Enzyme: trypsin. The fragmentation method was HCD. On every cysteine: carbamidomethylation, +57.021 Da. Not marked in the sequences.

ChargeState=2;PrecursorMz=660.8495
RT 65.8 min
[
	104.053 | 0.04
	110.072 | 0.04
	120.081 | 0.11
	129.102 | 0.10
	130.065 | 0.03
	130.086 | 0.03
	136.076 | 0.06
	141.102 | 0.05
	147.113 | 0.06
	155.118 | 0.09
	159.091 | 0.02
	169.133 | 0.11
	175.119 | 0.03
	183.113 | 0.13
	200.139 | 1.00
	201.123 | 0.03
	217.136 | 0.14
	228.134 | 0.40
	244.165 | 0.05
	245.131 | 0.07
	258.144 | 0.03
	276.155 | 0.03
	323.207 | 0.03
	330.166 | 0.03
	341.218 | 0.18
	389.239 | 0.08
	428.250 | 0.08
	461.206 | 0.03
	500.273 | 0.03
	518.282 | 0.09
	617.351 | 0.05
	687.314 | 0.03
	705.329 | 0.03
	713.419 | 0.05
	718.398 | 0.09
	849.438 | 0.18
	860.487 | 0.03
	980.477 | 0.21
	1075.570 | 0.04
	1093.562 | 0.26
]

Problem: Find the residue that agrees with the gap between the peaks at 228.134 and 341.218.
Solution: Difference 113.084, in line with leucine or isoleucine (L/I) (residue mass 113.084).

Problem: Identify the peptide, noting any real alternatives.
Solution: NILMMTVELEK
Reliability: 99%

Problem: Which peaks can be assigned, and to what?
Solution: immonium M at 104.053; y1-H2O at 129.102; y1-NH3 at 130.086; y1 at 147.113; int. TV-H2O at 183.113; a2 at 200.139; int. TV at 201.123; int. LM-CO at 217.136; b2 at 228.134; int. LM at 245.131; y2-H2O at 258.144; y2 at 276.155; b3-H2O at 323.207; int. TVE at 330.166; b3 at 341.218; y3 at 389.239; int. MTVE at 461.206; y4-H2O at 500.273; y4 at 518.282; y5 at 617.351; b6-NH3 at 687.314; y6 at 718.398; y7 at 849.438; y8 at 980.477; y9 at 1093.562

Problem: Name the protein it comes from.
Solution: Leucine-rich repeat-containing protein 37A (LRRC37A, A6NMS7), residues 1007 to 1017 (not unique: other genes encoding it, 2).

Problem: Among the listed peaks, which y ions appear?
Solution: y1, y2, y3, y4, y5, y6, y7, y8 and y9.